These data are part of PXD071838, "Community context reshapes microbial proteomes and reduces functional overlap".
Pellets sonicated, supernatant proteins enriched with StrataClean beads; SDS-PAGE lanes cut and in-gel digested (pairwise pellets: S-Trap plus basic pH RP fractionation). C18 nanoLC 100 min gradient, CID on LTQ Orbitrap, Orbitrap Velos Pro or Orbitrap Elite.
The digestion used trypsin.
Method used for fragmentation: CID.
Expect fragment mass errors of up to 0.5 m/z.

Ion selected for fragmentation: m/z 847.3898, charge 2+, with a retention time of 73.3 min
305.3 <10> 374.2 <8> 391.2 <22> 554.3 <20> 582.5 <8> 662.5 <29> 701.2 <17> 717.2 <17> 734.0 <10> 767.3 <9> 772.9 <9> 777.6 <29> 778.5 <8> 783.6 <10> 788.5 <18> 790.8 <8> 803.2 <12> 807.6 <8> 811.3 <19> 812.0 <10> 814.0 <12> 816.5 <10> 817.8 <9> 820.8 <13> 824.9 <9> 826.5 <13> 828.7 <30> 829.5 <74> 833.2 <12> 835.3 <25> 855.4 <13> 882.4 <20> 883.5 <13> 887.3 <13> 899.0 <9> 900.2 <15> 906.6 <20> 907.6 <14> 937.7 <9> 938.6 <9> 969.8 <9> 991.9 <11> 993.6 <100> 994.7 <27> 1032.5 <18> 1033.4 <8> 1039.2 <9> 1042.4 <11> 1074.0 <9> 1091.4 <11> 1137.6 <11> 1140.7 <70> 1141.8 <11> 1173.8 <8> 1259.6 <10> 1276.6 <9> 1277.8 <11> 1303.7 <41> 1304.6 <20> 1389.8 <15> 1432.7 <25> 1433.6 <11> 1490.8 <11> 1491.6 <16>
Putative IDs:
#1 NFEYFSEDPFLTGK | 99%
PTMs: none
Formula: C80H108N16O25
Matched intensity: 53%
Cleavages seen: 10 of 13
Precursor neutral mass: 1692.765 Da
Residues the ladder does not order: N1-F2, P9-F10, G13-K14
Assigned peaks: 305.3 [y3] | 374.2 [b3-NH3] | 391.2 [b3] | 554.3 [b4] | 662.5 [y6] | 701.2 [b5] | 717.2 [y12++] | 777.6 [y7] | 778.5 [y7 13C] | 788.5 [b6] | 906.6 [y8] | 907.6 [y8 13C] | 993.6 [y9] | 994.7 [y9 13C] | 1032.5 [b8] | 1033.4 [b8 13C] | 1140.7 [y10] | 1141.8 [y10 13C] | 1259.6 [b10-NH3] | 1276.6 [b10] | 1303.7 [y11] | 1304.6 [y11 13C] | 1389.8 [b11] | 1432.7 [y12] | 1433.6 [y12 13C] | 1490.8 [b12]